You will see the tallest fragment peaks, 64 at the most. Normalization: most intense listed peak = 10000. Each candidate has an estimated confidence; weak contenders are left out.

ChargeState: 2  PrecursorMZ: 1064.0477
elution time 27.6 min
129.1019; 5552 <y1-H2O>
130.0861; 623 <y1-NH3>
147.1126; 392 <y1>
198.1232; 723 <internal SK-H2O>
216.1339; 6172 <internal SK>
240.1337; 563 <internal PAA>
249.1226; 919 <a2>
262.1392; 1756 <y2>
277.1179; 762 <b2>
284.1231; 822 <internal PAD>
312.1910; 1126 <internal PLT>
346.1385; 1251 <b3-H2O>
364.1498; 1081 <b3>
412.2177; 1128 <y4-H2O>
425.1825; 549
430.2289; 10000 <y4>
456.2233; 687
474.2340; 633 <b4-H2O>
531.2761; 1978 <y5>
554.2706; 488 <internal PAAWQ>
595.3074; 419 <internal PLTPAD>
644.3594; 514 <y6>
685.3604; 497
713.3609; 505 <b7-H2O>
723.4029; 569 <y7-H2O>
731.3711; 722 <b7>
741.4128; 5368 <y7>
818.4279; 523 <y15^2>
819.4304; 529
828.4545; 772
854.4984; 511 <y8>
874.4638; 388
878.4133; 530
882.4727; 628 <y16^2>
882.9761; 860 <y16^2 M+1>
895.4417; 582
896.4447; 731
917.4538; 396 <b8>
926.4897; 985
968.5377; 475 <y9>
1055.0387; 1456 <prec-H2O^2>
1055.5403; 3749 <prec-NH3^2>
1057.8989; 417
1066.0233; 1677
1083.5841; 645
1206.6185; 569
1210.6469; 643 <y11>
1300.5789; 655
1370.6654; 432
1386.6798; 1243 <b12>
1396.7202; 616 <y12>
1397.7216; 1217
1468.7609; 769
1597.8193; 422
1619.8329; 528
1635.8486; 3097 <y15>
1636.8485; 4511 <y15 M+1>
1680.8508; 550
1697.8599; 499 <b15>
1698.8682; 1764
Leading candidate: EFSKPAAWQNNLPLTPADK
Est. probability: 99%
Modifications: none; Chemical formula: C97H147N25O29; Precursor error: +0.6 ppm; Backbone bonds with an ion: 13 of 18; Protein's organism: Escherichia coli; Measured neutral mass: 2126.081 Da; Termini: one end was not made by the enzyme; Residues the ladder does not order: E1-F2, P5-A7, Q9-N10, P16-A17

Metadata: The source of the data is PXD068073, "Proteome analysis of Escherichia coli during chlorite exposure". The sample derives from Escherichia coli. Digest: trypsin. MS instrument: Orbitrap Astral.